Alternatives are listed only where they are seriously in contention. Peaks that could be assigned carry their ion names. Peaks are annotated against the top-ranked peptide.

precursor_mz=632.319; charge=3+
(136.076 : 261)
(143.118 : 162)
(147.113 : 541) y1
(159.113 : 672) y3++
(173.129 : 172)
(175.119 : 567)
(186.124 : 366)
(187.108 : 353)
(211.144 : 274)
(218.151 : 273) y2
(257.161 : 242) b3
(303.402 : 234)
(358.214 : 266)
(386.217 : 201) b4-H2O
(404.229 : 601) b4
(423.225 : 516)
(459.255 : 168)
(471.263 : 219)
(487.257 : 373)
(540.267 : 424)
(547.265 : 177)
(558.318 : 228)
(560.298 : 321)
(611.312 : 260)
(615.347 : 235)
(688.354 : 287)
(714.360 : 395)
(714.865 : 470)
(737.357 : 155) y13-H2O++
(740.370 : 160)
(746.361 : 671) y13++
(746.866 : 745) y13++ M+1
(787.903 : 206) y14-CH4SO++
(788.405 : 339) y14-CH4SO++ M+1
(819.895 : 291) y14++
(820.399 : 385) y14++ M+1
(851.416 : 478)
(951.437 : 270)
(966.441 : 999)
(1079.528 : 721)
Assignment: AGKFPSLLTHNENM[Oxidation]VAK and a sodium ion in place of a proton (+21.982 Da), position not fixed by the fragments
Confidence: 40%
Competing matches: none of these (confidence 60%)
Measured neutral mass: 1893.935 Da

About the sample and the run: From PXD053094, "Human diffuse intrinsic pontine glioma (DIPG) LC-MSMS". Species: Homo sapiens. Experimental condition: material: anti-Flag immunoprecipitate from whole-cell lysate; extract: Flag affinity pull-down, SDS-PAGE gel bands. Digestion enzyme: trypsin. Instrument: Q Exactive HF, HCD.